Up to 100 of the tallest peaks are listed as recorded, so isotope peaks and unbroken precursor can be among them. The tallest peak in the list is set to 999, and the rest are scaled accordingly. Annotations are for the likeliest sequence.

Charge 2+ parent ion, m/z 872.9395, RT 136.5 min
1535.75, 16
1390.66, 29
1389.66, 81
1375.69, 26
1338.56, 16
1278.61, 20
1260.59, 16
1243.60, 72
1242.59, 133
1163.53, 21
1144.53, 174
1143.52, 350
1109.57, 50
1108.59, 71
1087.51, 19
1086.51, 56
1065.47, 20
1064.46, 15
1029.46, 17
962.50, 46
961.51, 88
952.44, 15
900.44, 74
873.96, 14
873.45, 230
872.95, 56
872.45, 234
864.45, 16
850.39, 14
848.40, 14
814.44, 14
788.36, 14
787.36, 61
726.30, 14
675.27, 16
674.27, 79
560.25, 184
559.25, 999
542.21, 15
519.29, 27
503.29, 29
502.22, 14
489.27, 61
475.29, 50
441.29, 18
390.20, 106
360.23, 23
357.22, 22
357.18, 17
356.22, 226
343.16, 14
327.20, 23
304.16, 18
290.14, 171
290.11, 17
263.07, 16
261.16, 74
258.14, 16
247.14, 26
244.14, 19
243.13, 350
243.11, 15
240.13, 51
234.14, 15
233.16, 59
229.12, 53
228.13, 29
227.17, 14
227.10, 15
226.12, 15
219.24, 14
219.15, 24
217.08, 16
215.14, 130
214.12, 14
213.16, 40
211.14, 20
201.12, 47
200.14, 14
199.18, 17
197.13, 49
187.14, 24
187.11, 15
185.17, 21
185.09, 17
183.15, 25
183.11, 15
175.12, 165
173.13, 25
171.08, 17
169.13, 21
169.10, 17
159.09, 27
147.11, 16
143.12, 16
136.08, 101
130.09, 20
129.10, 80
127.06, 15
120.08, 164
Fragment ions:
175.12 → y1 +R
290.14 → y2 +D
559.25 → y5 +PGD
674.27 → y6 +D
787.36 → y7 +I
900.44 → y8 +L
1086.51 → y10 +GE
1143.52 → y11 +G
1242.59 → y12 +V
1389.66 → y13 +F
243.13 → b2 +IE
356.22 → b3 +L
503.29 → b4 +F
542.21 → y5-NH3
215.14 → a2
475.29 → a4
199.18 → internal LI-CO
201.12 → internal ID-CO
214.12 → internal VGG
219.15 → internal FV-CO
227.17 → internal LI
229.12 → internal ID
233.16 → internal LF-CO
247.14 → internal FV
261.16 → internal LF
343.16 → internal VGGE
357.18 → internal GGEL
360.23 → internal LFV
390.20 → internal ELF
489.27 → internal ELFV
120.08 → F immonium
244.14 → b2 13C
357.22 → b3 13C
560.25 → y5 13C
675.27 → y6 13C
1087.51 → y10 13C
1144.53 → y11 13C
1243.60 → y12 13C
1390.66 → y13 13C
Suggested sequence: IELFVGGELIDPGDDR
P(correct): 0.99
Mods: none; Calculated mass: 1743.8679 Da; Precursor error: -2.0 ppm; Intensity explained: 68%; Bond coverage: 11 of 15; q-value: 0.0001; Neutral mass: 1743.864 Da

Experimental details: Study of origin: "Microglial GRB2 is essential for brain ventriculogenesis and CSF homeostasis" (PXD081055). The sample was prepared from Mus musculus. Experimental condition: material: whole brain; genotype: wild type (Grb2 fl/fl control). Protein digestion was performed with trypsin. Spectra were recorded on Q Exactive Plus using HCD fragmentation.